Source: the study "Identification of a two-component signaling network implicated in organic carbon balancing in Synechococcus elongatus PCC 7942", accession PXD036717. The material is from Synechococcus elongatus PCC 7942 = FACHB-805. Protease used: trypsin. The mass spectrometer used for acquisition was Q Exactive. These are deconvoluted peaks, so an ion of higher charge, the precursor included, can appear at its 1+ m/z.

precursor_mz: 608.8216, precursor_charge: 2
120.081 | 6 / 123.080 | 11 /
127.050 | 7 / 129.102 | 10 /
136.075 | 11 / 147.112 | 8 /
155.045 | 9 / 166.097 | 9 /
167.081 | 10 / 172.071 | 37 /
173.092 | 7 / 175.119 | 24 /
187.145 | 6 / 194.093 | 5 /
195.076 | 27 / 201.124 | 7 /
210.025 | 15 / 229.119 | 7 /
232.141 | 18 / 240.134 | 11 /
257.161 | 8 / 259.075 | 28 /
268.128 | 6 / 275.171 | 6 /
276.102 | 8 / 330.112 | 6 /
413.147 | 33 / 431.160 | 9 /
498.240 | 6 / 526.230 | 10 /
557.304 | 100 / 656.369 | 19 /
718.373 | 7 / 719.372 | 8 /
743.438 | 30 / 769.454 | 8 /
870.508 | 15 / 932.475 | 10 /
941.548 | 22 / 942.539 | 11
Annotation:
ion	m/z
AT internal	173.092
y1	175.119
VE-CO internal	201.124
VE internal	229.119
y2	232.141
b2-NH3	259.075
b2	276.102
b3-NH3	330.112
b4-NH3	431.160
y5	557.304
y6	656.369
y7	769.454
y8	870.508
y9	941.548
Best candidate: QM(ox)ATLVPVEGR - 99%
Molecular formula: C51H89N15O17S | Theoretical neutral mass: 1215.6282 Da | Error: +0.4 ppm | Share of listed intensity explained: 47% | Bonds covered: 7 of 10 | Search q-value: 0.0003 | Observed mass: 1215.629 Da